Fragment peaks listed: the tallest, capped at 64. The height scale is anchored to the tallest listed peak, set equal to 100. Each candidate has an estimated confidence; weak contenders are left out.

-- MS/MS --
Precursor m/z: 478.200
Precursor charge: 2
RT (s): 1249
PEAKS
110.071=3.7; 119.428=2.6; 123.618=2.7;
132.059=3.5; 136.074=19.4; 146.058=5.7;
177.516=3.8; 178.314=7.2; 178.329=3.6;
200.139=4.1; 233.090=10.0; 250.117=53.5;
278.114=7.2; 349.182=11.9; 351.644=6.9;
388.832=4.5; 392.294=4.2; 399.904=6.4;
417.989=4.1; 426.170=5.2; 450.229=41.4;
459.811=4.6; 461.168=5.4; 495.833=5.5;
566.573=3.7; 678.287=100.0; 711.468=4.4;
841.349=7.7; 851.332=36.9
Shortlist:
1. NYC(+125.05)TSSR (good, 95%)
Theoretical neutral mass: 954.3865 Da; Matched intensity: 63%; Bonds covered: 4 of 6; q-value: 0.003; Measured neutral mass: 954.385 Da
Assignments: 349.182 -> y3; 450.229 -> y4; 678.287 -> y5; 841.349 -> y6; 278.114 -> b2; 250.117 -> a2; 136.074 -> immonium Y

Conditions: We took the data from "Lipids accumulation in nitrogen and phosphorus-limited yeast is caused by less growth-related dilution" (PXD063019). Species in the dataset: Yarrowia lipolytica and Rhodotorula toruloides. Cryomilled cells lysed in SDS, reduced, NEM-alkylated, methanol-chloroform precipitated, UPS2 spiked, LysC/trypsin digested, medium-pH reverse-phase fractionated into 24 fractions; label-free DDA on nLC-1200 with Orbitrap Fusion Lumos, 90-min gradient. The sample: strain: IFO0880; material: cells; method: label-free data-dependent acquisition, Orbitrap Fusion Lumos. Protease used: trypsin. Fragmentation was carried out by HCD.